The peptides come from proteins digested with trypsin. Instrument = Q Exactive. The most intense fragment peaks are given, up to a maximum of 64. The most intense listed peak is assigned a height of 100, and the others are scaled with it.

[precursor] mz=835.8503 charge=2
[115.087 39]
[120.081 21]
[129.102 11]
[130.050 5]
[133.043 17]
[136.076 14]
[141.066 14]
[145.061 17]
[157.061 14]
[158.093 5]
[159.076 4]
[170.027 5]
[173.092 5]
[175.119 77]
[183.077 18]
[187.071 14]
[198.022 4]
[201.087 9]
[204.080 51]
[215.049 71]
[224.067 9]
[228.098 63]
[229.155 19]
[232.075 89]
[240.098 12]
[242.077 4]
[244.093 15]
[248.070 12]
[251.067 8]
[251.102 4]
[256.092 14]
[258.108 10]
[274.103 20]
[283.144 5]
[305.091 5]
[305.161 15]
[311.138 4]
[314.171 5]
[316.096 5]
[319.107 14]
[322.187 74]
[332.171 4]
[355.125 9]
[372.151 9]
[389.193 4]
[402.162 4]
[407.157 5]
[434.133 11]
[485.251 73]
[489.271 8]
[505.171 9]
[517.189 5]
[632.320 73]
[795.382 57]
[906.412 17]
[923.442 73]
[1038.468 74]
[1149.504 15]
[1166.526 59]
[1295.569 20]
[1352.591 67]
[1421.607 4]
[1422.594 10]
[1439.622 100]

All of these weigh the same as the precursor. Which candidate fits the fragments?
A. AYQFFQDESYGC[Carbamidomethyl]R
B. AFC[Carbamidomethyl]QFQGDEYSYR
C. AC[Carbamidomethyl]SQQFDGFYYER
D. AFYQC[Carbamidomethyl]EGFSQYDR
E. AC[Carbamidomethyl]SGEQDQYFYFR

The answer is E. Matching b and y ions: 1 for A, 1 for B, 5 for C, 1 for D and 14 for E.

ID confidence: 0.99
Peak assignments: 120.08 immonium F | 133.04 immonium C(cam) | 136.08 immonium Y | 145.06 internal-SG | 158.09 y1-NH3 | 159.08 internal-GE-CO | 175.12 y1 | 187.07 internal-GE | 204.08 a2 | 232.08 b2 | 240.10 internal-EQ-H2O | 244.09 internal-QD | 248.07 internal-C[Carbamidomethyl]S | 256.09 internal-SGE-H2O | 258.11 internal-EQ | 274.10 internal-SGE | 283.14 internal-YF-CO | 305.09 internal-C[Carbamidomethyl]SG | 305.16 y2-NH3 | 311.14 internal-YF | 319.11 b3 | 322.19 y2 | 372.15 internal-QDQ | 402.16 internal-SGEQ | 407.16 internal-DQY | 434.13 internal-C[Carbamidomethyl]SGE | 485.25 y3 | 505.17 b5 | 632.32 y4 | 795.38 y5 | 906.41 y6-NH3 | 923.44 y6 | 1038.47 y7 | 1149.50 y8-NH3 | 1166.53 y8 | 1295.57 y9 | 1352.59 y10 | 1421.61 y11-H2O | 1422.59 y11-NH3 | 1439.62 y11